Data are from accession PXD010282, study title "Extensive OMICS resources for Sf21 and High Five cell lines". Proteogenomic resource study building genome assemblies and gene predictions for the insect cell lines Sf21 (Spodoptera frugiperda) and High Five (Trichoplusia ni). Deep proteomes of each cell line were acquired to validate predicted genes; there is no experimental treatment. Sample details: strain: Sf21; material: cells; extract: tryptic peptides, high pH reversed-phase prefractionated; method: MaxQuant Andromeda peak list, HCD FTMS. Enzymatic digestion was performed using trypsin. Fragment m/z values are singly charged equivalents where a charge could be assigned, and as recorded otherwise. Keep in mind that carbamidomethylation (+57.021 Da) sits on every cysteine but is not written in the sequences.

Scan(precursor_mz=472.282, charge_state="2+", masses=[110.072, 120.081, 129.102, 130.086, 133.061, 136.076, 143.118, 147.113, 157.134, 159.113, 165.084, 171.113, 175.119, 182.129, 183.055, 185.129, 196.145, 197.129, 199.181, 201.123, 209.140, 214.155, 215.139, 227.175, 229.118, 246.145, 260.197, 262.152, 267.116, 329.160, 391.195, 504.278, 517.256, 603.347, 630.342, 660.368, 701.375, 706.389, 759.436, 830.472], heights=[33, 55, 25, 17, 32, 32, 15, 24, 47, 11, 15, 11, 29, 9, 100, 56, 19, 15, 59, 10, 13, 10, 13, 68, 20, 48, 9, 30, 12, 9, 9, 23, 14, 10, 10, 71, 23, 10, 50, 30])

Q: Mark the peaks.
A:
175.119,y(1)
262.152,y(2)
391.195,y(3)
504.278,y(4)
603.347,y(5)
660.368,y(6)
759.436,y(7)
830.472,y(8)
185.129,b(2)
157.134,a(2)

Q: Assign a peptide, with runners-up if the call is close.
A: IAVGVLESR, probability 85% / LAVGVLESR, probability 10%

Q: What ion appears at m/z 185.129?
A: The peak at m/z 185.129 comes from b(2), that is, the first 2 residues (IA), charge 1+.

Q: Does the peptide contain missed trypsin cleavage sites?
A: None present.

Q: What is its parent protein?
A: Leukotriene A-4 hydrolase isoform X1 (LOC118266432, A0A9R0EHW0, Spodoptera frugiperda), residues 270 to 278; it is shared, with other genes numbering 1.